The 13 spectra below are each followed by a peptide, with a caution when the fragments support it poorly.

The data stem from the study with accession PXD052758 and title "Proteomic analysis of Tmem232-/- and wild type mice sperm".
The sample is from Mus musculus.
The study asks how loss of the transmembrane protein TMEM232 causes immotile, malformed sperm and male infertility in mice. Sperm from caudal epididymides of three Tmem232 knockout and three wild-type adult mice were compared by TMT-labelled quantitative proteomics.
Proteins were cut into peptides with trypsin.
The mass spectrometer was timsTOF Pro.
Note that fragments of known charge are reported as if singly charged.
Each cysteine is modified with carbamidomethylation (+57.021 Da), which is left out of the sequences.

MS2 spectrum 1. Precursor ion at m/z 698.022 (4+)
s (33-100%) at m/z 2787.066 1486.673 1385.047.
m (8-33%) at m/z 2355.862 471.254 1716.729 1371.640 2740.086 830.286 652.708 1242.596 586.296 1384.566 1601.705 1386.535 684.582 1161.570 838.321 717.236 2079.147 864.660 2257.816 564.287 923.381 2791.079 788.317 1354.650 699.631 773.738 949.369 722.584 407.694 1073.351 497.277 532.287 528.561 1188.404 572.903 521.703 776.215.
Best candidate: SLTM(+15.99)VEDNEDDDEDGEELLHHHR + a calcium ion in place of two protons (+37.947 Da) (site open)
Estimated probability: 0.40
Other possibilities: anything else (0.60)
Annotated peaks:
y7^2+: 471.254
y9^2+: 564.287
y14^3+: 572.903
y4: 586.296
b7: 830.286
y15^2+: 923.381
b10: 1188.404
y10: 1242.596
y11: 1371.640
y12: 1486.673
y13: 1601.705
y14: 1716.729

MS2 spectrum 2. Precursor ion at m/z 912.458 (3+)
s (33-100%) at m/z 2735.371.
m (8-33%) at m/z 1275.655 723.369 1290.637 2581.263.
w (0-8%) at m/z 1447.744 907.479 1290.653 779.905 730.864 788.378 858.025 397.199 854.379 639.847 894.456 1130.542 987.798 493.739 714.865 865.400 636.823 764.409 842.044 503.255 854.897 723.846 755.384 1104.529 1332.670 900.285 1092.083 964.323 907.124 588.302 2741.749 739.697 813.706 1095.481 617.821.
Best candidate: GPP(+15.99)GRP(+15.99)GLP(+15.99)GADGLP(+15.99)GPP(+15.99)GTMLMLPFR
Estimated probability: 0.35
Other possibilities: anything else (0.65)
Annotated peaks:
b11^2+: 503.255
b14-H2O^2+: 636.823
y13-NH3^2+: 714.865
y13^2+: 723.369
b16^2+: 730.864
b8: 764.409
y14^2+: 779.905
y7: 907.479
y11: 1275.655
b14: 1290.637
y12: 1332.670
y25: 2581.263

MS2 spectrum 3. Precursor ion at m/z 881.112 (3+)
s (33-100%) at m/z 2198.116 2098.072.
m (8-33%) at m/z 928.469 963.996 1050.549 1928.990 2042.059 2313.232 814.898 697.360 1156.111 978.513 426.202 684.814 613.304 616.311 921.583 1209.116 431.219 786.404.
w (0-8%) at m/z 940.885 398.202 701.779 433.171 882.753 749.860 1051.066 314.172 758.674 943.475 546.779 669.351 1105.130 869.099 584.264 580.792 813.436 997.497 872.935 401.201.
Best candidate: GGN(+0.98)TLTGLALNFIFENSFKPEAGSR
Estimated probability: 0.85
Other possibilities: anything else (0.15)
Modified residues: deamidation on N3; Explained intensity: 47%; Protein: Collagen alpha-1(XIV) chain (Col14a1, Q80X19)
Annotated peaks:
b5-H2O: 426.202
internal-N(+0.98)TLT: 431.219
y10^2+: 546.779
b7-H2O: 584.264
y6: 616.311
b8-H2O: 697.360
b9: 786.404
y14^2+: 814.898
y16^2+: 928.469
y17^2+: 963.996
y9: 978.513
y21^2+: 1156.111
y20: 2198.116

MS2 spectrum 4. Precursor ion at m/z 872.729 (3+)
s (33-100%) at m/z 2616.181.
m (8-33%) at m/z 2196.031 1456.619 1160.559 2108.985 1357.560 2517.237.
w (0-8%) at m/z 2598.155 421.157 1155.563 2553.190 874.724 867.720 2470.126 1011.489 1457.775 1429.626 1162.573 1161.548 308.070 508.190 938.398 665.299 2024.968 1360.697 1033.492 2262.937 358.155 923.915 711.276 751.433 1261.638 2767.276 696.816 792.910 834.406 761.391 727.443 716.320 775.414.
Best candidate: M(+15.99)CLSSNGEHPN(+0.98)LVPCDATDLLQK
Estimated probability: 0.45
Other possibilities: M(+15.99)CLSSN(+0.98)GEHPNLVPCDATDLLQK (0.40); anything else (0.15)
Too few site-determining ions to place the modification firmly.
Protein: Polypeptide N-acetylgalactosaminyltransferase 3 (Galnt3, P70419)
Annotated peaks (top candidate):
b2: 308.070
b3: 421.157
b4: 508.190
y14^2+: 792.910
y18^2+: 1011.489
y10: 1160.559
b12: 1357.560
b13: 1456.619
y19: 2108.985
y20: 2196.031
prec: 2616.181

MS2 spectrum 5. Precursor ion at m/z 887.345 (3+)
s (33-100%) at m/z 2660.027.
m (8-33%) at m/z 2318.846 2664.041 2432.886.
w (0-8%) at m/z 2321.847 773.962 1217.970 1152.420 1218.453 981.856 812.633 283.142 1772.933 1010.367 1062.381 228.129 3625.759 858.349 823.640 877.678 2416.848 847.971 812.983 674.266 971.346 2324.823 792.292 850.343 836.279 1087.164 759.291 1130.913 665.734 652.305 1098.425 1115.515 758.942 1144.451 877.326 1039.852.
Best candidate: NLNPVCGTDMNTYSNECTLCMK with a calcium ion in place of two protons (+37.947 Da); the site is not settled
Estimated probability: 0.40
Other possibilities: anything else (0.60)
Annotated peaks:
y5: 652.305
y16^2+: 981.856
y19: 2318.846
y20: 2432.886
prec: 2660.027

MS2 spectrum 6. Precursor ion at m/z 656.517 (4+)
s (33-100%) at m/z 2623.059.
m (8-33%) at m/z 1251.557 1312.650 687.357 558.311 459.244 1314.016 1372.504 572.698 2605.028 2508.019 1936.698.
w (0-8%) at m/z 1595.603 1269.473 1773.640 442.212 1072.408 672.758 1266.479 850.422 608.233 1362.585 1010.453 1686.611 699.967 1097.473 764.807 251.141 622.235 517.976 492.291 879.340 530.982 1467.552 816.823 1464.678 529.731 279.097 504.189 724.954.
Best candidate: DYNDPCLLDVEPGSCYEVHFR plus a calcium ion in place of two protons (+37.947 Da), site not determined
Estimated probability: 0.40
Other possibilities: anything else (0.60)
Annotated peaks:
b2: 279.097
y3: 459.244
y4: 558.311
y5: 687.357
y6: 850.422
y7: 1010.453
y8: 1097.473
y10: 1251.557
y11-H2O: 1362.585
b11: 1372.504
b14-H2O: 1595.603
b15: 1773.640
b16: 1936.698
y20: 2508.019
prec: 2623.059

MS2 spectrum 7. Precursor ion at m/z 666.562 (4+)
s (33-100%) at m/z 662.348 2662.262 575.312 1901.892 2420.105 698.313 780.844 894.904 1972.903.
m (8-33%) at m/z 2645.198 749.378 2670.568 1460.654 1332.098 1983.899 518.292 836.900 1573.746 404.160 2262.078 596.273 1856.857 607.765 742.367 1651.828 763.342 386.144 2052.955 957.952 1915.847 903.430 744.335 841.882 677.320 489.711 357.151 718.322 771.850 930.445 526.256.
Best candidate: DKCPVYPTELVFALDQSSGITER, carrying a calcium ion in place of two protons (+37.947 Da) at an undetermined site
Estimated probability: 0.40
Other possibilities: anything else (0.60)
Annotated peaks:
b3-H2O: 386.144
b3: 404.160
y4: 518.292
y5: 575.312
y11^2+: 607.765
y6: 662.348
y7: 749.378
b6: 763.342
y13: 1460.654
y14: 1573.746
b17-H2O: 1983.899
y21: 2420.105

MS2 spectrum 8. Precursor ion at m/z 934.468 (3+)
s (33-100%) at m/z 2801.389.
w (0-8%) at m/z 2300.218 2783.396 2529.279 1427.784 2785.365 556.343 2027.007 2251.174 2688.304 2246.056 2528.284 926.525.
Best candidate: LCYNSN(+0.98)HENLKPQYLEQLPAQLK
Estimated probability: 0.40
Other possibilities: LCYNSNHEN(+0.98)LKPQYLEQLPAQLK (0.30); LCYN(+0.98)SNHENLKPQYLEQLPAQLK (0.15); anything else (0.15)
Too few site-determining ions to place the modification firmly.
Protein: Glutathione S-transferase Mu 5 (Gstm5, P48774)
Annotated peaks (top candidate):
y5: 556.343
y8: 926.525
y12: 1427.784
b18: 2246.056
y19: 2251.174
y21: 2528.284
y21 isotope: 2529.279
y22: 2688.304
prec: 2801.389

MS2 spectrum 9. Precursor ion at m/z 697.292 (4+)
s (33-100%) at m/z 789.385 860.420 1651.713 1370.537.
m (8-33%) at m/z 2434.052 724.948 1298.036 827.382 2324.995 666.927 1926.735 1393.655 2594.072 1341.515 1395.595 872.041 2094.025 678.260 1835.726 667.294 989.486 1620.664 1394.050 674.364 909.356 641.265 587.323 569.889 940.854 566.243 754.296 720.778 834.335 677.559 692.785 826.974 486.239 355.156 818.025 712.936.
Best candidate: unidentified

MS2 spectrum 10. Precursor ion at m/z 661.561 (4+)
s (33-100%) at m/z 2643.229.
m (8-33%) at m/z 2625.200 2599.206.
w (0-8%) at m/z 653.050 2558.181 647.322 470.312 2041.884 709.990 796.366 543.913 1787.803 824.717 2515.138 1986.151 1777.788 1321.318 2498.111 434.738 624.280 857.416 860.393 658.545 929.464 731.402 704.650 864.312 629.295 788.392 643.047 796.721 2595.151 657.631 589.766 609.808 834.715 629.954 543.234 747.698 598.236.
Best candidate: KEELEEVAHELAETEHENTVLR with a calcium ion in place of two protons (+37.947 Da); the site is not settled
Estimated probability: 0.40
Other possibilities: anything else (0.60)
Annotated peaks:
y7^2+: 434.738
y4-H2O: 470.312
y16^3+: 629.295
y6: 731.402
b7: 857.416
b17: 2041.884
y21-NH3: 2498.111
y21: 2515.138
prec: 2643.229

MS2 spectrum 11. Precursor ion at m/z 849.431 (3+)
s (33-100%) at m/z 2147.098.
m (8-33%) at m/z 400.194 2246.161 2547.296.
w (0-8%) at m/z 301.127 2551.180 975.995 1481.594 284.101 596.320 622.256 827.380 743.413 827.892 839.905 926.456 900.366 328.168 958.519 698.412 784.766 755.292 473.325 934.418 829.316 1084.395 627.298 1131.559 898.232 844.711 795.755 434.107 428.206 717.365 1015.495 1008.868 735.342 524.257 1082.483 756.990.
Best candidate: YHVPVVVVPEGSTSDTQEQAILR with a sodium ion in place of a proton (+21.982 Da) (unlocalised)
Estimated probability: 0.40
Other possibilities: anything else (0.60)
Annotated peaks:
b2: 301.127
b3: 400.194
b5: 596.320
y15^2+: 827.380
y17^2+: 926.456
y8: 958.519
y18^2+: 975.995
y20: 2147.098
y21: 2246.161

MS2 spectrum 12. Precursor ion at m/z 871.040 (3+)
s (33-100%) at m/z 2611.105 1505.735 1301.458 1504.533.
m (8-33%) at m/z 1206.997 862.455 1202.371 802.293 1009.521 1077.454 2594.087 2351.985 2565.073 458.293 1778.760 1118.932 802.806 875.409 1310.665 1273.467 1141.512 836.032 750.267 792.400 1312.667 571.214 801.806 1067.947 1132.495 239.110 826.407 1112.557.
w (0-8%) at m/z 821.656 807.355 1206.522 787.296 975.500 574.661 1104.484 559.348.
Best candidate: AQMQEAM(+15.99)TQEVSDVFSDTTTPIK, carrying a calcium ion in place of two protons (+37.947 Da) at an undetermined site
Estimated probability: 0.30
Other possibilities: AQM(+15.99)QEAMTQEVSDVFSDTTTPIK plus a calcium ion in place of two protons (+37.947 Da), site not determined (0.05); anything else (0.65)
Too few site-determining ions to place the modification firmly.
Annotated peaks (top candidate):
y4: 458.293
y5: 559.348
b5-NH3: 571.214
y8: 862.455
y9: 1009.521
y20-NH3^2+: 1132.495
y21^2+: 1206.522
y12: 1310.665

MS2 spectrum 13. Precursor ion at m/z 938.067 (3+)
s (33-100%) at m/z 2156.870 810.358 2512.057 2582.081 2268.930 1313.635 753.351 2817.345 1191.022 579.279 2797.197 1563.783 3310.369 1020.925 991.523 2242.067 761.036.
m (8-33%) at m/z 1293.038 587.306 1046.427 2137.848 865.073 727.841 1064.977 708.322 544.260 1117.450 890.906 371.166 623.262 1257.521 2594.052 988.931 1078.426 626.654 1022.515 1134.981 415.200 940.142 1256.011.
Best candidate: MVANQLDNCM(+15.99)N(+0.98)GQMVEHLMDSVMK
Estimated probability: 0.65
Other possibilities: MVANQLDNCM(+15.99)NGQ(+0.98)MVEHLMDSVMK (0.15); anything else (0.20)
Too few site-determining ions to place the modification firmly.
Protein: A-kinase anchor protein 3 (Akap3, O88987)
Annotated peaks (top candidate):
b5: 544.260
y5: 579.279
y14^2+: 810.358
y17^2+: 1020.925
b9: 1046.427
y18^2+: 1078.426
b19^2+: 1117.450
y19^2+: 1134.981
y21^2+: 1256.011
y18-H2O: 2137.848
y19: 2268.930
y22: 2582.081